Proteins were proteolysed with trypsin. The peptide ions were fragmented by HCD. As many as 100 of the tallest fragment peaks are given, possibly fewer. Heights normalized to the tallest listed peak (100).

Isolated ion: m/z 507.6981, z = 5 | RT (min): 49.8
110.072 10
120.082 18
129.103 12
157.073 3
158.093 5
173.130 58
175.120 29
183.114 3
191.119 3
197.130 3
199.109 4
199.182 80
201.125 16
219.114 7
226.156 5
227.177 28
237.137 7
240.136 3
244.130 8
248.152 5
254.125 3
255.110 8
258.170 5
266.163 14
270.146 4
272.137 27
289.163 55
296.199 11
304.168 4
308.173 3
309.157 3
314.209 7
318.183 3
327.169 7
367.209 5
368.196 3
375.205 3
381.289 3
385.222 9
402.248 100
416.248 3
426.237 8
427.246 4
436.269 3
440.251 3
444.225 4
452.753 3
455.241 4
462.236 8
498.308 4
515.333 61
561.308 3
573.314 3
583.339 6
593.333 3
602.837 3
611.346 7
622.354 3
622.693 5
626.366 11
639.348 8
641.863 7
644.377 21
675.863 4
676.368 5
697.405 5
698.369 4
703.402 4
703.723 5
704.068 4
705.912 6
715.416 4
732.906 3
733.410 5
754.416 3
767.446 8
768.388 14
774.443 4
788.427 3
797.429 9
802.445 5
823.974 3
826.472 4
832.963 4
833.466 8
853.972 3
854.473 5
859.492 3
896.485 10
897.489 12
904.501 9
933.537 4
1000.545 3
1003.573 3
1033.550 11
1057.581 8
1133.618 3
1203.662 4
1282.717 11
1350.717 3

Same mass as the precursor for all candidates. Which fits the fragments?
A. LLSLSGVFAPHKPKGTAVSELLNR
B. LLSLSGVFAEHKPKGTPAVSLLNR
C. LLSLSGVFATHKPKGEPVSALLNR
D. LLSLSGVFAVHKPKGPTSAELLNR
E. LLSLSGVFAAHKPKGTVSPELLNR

LLSLSGVFAVHKPKGPTSAELLNR, choice D.

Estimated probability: 0.99
Peak assignments:
ion	m/z
imm(H)	110.072
imm(F)	120.082
y1-NH3	158.093
internal-LS-CO	173.130
y1	175.120
internal-LS-H2O	183.114
internal-FA-CO	191.119
internal-PT	199.109
a2	199.182
internal-LS	201.125
internal-FA	219.114
internal-KP	226.156
b2	227.177
internal-VH	237.137
internal-SGV	244.130
y4²⁺	258.170
internal-HK	266.163
y2-NH3	272.137
y2	289.163
b3-H2O	296.199
internal-GVF	304.168
internal-AVH	308.173
b3	314.209
internal-VFA	318.183
internal-GVFA	375.205
y3-NH3	385.222
y3	402.248
internal-AVHK	436.269
internal-FAVH	455.241
y4-NH3	498.308
y4	515.333
y11²⁺	593.333
y17³⁺	622.354
y17³⁺ iso1	622.693
y5-H2O	626.366
y12²⁺	641.863
y5	644.377
y6-H2O	697.405
y20³⁺	703.402
y13²⁺	705.912
y6	715.416
y14²⁺	774.443
y7	802.445
y15²⁺	823.974
y16²⁺	859.492
y9	1000.545
y10	1057.581
y12	1282.717